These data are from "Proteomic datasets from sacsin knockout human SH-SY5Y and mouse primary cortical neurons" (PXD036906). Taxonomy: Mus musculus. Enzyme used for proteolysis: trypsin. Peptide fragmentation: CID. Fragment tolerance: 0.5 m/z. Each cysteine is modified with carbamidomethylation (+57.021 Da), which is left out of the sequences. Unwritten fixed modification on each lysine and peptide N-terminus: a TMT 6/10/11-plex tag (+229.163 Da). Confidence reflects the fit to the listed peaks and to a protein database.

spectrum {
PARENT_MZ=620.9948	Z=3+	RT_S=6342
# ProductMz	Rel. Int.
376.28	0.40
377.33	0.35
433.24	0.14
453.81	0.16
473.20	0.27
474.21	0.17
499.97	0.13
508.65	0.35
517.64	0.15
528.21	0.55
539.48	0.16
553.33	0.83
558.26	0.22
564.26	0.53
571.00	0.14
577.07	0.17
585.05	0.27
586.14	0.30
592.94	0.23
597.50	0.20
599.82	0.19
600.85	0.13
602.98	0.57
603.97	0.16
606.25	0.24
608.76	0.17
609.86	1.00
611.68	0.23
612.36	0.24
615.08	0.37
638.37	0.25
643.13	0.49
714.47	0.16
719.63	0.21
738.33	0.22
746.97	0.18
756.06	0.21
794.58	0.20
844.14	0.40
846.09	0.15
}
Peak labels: y4 (586.14), y5 (643.13), b7++ (517.64), b8++ (553.33), b9++ (609.86), b10++ (638.37), b13++ (844.14), y6-H2O (738.33), b7-H2O++ (508.65), prec-H2O+++ (615.08)
Ranking:
1) AVDYVEQALGYFTR 0.60
Precursor neutral mass: 1859.963 Da